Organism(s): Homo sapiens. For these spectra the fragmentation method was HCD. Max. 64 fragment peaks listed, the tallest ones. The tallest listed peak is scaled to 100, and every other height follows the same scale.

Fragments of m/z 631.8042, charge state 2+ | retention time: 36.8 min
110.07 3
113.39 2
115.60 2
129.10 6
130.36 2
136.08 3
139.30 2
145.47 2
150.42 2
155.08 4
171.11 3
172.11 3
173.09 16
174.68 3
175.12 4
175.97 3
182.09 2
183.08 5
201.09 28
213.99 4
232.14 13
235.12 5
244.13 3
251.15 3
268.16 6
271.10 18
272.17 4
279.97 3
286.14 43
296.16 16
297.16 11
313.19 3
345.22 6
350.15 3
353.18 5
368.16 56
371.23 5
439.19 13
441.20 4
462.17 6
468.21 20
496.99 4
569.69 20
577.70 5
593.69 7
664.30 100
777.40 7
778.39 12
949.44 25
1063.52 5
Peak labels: y2 271.10, y3 368.16, y4 439.19, y6 664.30, y9 949.44, b2 201.09, y3-H2O 350.15, b2-H2O 183.08, b3-H2O 296.16, b4-H2O 353.18, b5-H2O 468.21, a2 173.09, internal LG 171.11, internal PH 235.12, internal LGD 286.14, imm. H 110.07
Hits: {"Q[Deamidated]ALGDIPQAPHD": "almost certain"}
Modified residues: deamidation on Q1 | Chemical formula: C54H83N15O20 | Theoretical neutral mass: 1261.5939 Da | Explained intensity: 68% | Protein: Rho guanine nucleotide exchange factor 25 (ARHGEF25, Q86VW2) | Protein positions: 544-555 | Measured neutral mass: 1261.594 Da